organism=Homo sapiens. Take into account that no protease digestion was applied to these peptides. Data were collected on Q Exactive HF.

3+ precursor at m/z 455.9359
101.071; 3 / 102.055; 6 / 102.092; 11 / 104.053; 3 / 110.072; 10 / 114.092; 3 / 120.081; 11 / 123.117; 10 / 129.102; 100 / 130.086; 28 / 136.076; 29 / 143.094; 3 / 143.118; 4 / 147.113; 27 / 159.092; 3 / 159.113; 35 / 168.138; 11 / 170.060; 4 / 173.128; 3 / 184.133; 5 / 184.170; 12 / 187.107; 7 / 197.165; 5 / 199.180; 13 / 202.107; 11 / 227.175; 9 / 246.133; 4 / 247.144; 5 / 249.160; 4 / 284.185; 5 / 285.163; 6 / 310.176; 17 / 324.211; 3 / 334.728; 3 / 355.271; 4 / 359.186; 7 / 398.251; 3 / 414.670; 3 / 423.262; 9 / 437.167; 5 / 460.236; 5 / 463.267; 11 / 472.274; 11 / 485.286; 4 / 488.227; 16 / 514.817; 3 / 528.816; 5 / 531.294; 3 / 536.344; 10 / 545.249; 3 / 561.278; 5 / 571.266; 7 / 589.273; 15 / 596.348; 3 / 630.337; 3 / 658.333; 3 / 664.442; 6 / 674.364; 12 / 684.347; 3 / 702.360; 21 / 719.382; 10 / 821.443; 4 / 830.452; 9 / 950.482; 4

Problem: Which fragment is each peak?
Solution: y1 +K 147.113 | y2 +Y 310.176 | y3 +L 423.262 | y4 +I 536.344 | y5 +K 664.442 | b3 +RAM 359.186 | b4 +E 488.227 | b5 +T 589.273 | b6 +L 702.360 | b7 +K 830.452 | b8^2+ +I 472.274 | b9^2+ +L 528.816 | y1-18 129.102 | y1-17 130.086 | y5-17^2+ 324.211 | y10-18^2+ 596.348 | b5-18 571.266 | b6-18 684.347 | b8-18^2+ 463.267 | a4 460.236 | a5 561.278 | a6 674.364 | int LKI 355.271 | E immonium 102.055 | M immonium 104.053 | Y immonium 136.076

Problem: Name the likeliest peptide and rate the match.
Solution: RAMETLKILYK (0.99)

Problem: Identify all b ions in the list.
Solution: b3, b4, b5, b6, b7, b8 and b9.